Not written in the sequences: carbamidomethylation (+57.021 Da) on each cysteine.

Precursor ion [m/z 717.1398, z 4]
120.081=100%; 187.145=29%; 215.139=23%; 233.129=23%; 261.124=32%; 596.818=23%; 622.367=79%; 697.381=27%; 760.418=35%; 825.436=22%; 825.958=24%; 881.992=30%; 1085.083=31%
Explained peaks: 622.367 y5 | 596.818 y10++ | 760.418 y13++ | 1085.083 y18++ | 215.139 b2 | 697.381 b7 | 187.145 a2 | 233.129 internal PY-CO | 261.124 internal PY | 120.081 imm. F
Peptide: ITLNSPAPYFLELLTHQTGFPLHQK - weak, 60%; else none of these - weak, 40%
Measured neutral mass: 2864.530 Da

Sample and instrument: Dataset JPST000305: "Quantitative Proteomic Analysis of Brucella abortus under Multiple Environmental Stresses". The sample material stems from Brucella abortus. Recorded for this sample: strain: 104-M; material: cells. Cleaved with trypsin. Data acquired on Q Exactive.